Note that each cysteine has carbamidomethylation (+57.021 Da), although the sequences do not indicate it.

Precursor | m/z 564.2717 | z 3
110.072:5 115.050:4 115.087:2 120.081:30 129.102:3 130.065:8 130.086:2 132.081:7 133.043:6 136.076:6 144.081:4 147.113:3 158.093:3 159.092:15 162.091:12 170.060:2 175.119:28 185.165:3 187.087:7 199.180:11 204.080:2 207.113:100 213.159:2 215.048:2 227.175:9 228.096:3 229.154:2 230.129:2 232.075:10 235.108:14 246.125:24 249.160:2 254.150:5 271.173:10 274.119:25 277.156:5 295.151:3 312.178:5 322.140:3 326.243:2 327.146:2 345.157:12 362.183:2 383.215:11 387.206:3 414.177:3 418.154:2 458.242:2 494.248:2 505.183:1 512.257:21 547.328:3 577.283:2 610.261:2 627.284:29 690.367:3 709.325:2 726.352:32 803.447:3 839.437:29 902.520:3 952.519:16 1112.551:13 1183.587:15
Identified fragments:
mz,ion
207.113,a2
726.352,y6
120.081,imm. F
627.284,y5
839.437,y7
175.119,y1
274.119,internal SW
246.125,internal SW-CO
512.257,y4
952.519,y8
1183.587,y10
159.092,imm. W
235.108,b2
1112.551,y9
345.157,internal SWA
199.180,internal LL-CO
383.215,y3
232.075,internal AC
227.175,internal LL
133.043,imm. C(cam)
110.072,imm. H
312.178,y2
387.206,internal CLL
158.093,y1-NH3
185.165,internal LV-CO
322.140,b3
295.151,y2-NH3
418.154,internal WAC
327.146,internal SWA-H2O
213.159,internal LV
458.242,internal ACLL
204.080,internal AC-CO
494.248,y4-H2O
610.261,y5-NH3
326.243,internal LLV
709.325,y6-NH3
505.183,internal SWAC
Matches:
1. SFSWACLLVDEAHR (near certain, 99%)
Elemental formula: C75H111N21O22S
Calculated monoisotopic mass: 1689.7933 Da
Precursor error: -0.0 ppm
Bond coverage: 12 of 13
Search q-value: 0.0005

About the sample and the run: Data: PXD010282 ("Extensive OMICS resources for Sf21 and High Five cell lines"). The study covers Spodoptera frugiperda and Trichoplusia ni. The sample: strain: Sf21; material: cells; extract: tryptic peptides, high pH reversed-phase prefractionated; method: MaxQuant Andromeda peak list, HCD FTMS. The peptides come from proteins digested with trypsin. Processing: isotope clusters collapsed and converted to charge 1; other peaks left as measured.